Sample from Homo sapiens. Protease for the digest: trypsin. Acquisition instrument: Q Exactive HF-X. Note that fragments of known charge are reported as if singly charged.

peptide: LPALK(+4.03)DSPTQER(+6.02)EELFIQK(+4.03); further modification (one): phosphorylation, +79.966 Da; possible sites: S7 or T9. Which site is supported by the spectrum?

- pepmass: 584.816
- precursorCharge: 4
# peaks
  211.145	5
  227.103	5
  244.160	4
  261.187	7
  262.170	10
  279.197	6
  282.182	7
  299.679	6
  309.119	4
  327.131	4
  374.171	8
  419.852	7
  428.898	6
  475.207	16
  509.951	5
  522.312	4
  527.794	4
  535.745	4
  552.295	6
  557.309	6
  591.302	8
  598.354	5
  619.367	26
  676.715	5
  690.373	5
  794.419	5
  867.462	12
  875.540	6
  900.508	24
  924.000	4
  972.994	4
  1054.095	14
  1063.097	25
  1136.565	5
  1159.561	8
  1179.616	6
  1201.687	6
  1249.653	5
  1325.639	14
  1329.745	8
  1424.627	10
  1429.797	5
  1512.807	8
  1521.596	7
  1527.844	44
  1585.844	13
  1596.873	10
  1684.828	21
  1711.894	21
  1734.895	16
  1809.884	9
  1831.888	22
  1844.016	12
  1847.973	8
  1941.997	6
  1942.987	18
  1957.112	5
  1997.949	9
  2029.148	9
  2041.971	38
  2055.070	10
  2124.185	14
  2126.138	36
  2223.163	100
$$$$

Agreement with y12 3+ at 509.951 and y12 at 1527.844 is found for S7 but not for T9. Site assignment: S7 (LPALK(+4.03)DS(+79.97)PTQER(+6.02)EELFIQK(+4.03)).

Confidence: secure
Interpreted peaks:
mz,ion
211.145,b2
261.187,y2-H2O
262.170,y2-NH3
279.197,y2
282.182,b3
509.951,y12 3+
924.000,b16-H3PO4 2+
972.994,b16 2+
1063.097,y18-H3PO4 2+
1201.687,y9
1329.745,y10
1527.844,y12
1596.873,y13-H3PO4
1684.828,b14
1711.894,y14-H3PO4
1809.884,y14
1844.016,y15-H3PO4
1941.997,y15
1957.112,y16-H3PO4
2055.070,y16
2126.138,y17
2223.163,y18